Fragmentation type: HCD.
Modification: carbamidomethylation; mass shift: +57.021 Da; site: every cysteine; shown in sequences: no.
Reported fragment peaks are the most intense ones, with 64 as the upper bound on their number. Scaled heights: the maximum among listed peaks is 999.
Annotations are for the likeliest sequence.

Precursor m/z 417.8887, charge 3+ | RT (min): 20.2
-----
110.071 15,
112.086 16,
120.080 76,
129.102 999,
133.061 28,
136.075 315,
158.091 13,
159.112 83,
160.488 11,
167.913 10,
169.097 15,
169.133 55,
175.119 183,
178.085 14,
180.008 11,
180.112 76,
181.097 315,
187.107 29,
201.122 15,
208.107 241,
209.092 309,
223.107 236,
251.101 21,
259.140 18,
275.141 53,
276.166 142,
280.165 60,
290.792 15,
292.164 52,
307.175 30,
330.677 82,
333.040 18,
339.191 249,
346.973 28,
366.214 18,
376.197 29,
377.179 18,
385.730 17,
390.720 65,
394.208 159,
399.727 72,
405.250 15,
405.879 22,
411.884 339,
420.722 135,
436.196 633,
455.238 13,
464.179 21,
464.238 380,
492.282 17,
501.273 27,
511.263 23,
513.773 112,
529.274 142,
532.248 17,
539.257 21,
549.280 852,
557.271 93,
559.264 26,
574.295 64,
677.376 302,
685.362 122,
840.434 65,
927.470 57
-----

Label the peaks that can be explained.
y(4)+ (549.280), y(3)+ (436.196), y(7)++ (464.238), parent-H2O+++ (411.884), imm. Y (136.075), b(2)-NH3+ (209.092), y(5)+ (677.376), y(5)++ (339.191), b(2)-H2O+ (208.107), internal-SY-CO (223.107), y(1)+ (175.119), b(4)-H2O+ (394.208), y(2)+ (276.166), y(6)++ (420.722), b(6)-H2O+ (685.362), y(8)++ (513.773), b(5)-H2O+ (557.271), internal-VS-CO (159.112), y(5)-NH3++ (330.677), b(7)-H2O++ (399.727), y(6)+ (840.434), y(7)+ (927.470), y(4)++ (275.141), internal-YK (292.164), b(3)-H2O+ (307.175), internal-VS (187.107), internal-SY (251.101), y(2)-NH3+ (259.140), y(4)-NH3+ (532.248), internal-SYKL (492.282), imm. R-NH3 (112.086), internal-VS-H2O (169.097), internal-YKL (405.250), y(1)-NH3+ (158.091)

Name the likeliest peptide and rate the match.
QPVSYKLCTR (firm)

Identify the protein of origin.
Pancreatic alpha-amylase (AMY2A, P04746), residues 78 to 87 (shared; other genes: 4).